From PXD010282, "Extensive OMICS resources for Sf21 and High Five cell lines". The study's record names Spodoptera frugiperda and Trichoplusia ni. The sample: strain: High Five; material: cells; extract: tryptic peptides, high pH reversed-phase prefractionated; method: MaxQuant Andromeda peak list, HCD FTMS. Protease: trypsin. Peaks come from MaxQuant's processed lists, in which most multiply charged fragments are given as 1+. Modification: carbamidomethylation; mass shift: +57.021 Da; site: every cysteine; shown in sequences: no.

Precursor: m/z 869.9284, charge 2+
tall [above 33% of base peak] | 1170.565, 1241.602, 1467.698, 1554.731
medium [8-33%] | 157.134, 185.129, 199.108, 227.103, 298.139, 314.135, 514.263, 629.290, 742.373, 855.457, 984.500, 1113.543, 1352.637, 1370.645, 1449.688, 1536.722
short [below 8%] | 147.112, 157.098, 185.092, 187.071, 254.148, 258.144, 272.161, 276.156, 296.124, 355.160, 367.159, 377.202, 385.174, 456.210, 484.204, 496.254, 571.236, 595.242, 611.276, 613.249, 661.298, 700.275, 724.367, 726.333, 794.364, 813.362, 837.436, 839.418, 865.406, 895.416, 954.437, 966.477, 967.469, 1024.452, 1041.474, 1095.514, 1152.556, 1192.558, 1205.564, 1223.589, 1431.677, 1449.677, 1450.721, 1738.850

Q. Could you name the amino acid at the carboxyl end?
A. Lysine [K].

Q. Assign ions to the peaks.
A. y1 (147.112), y2 (276.156), y3 (377.202), y4 (514.263), y5 (629.290), y6 (742.373), y7 (855.457), y8 (984.500), y9 (1113.543), y10 (1170.565), y11 (1241.602), y12 (1370.645), y13 (1467.698), y14 (1554.731), b2 (185.129), b3 (272.161), y2-H2O (258.144), y4-H2O (496.254), y5-H2O (611.276), y6-H2O (724.367), y8-NH3 (967.469), y10-H2O (1152.556), y11-H2O (1223.589), y12-H2O (1352.637), y13-H2O (1449.688), y14-H2O (1536.722), b3-H2O (254.148), a2 (157.134), prec (1738.850), internal-SP-CO (157.098), internal-SP (185.092), internal-GE (187.071), internal-PE-CO (199.108), internal-PE (227.103), internal-SPE-H2O (296.124), internal-PEA (298.139), internal-SPE (314.135), internal-PEAG (355.160), internal-SPEA (385.174), internal-PEAGE (484.204), internal-PEAGEE (613.249)

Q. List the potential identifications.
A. ALSPEAGEEIIDHTEK - firm

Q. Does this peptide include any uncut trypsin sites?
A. No.

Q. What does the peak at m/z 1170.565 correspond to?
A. m/z 1170.565 is assigned as y10, that is, the last 10 residues (GEEIIDHTEK), charge 1+.

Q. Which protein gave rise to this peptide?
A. Importin subunit alpha (LOC113498599, A0A7E5W2I6, Trichoplusia ni), residues 46 to 61.

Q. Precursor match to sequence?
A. From the calculated m/z, 869.9283, an error of +0.1 ppm follows.